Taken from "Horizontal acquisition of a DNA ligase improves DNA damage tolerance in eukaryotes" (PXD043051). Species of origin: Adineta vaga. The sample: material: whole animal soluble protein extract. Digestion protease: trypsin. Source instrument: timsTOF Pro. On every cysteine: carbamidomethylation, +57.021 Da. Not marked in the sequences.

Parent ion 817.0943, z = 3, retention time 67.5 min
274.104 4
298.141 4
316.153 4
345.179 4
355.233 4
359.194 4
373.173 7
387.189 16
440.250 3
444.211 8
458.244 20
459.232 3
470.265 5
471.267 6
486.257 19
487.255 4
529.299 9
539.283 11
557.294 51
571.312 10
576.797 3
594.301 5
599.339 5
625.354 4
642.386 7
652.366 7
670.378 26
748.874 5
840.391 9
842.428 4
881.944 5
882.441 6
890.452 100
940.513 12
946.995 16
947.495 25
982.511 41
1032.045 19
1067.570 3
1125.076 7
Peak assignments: 274.104 [internal-SDA] | 298.141 [b3-H2O] | 316.153 [b3] | 345.179 [internal-SVSA] | 355.233 [internal-AVAI] | 359.194 [a4] | 373.173 [internal-SDAV] | 387.189 [b4] | 486.257 [b5] | 529.299 [a6] | 539.283 [b6-H2O] | 557.294 [b6] | 576.797 [y9++] | 642.386 [a7] | 652.366 [b7-H2O] | 670.378 [b7] | 748.874 [y12++] | 881.944 [y15-NH3++] | 882.441 [y15-NH3++ isotope] | 890.452 [y15++] | 940.513 [y7] | 946.995 [y16++] | 947.495 [y16++ isotope] | 982.511 [y17++] | 1032.045 [y18++] | 1067.570 [y19++] | 1125.076 [y20++]
Best match: LSDAVAIPSVSAWPDHRPEVFR [90%]
Elemental formula: C111H169N31O32; Theoretical neutral mass: 2448.2550 Da; Intensity explained: 83%; Measured neutral mass: 2448.261 Da; Residues the ladder does not order: L1-S2, P8-V10, S11-W13, P14-D15, H16-R22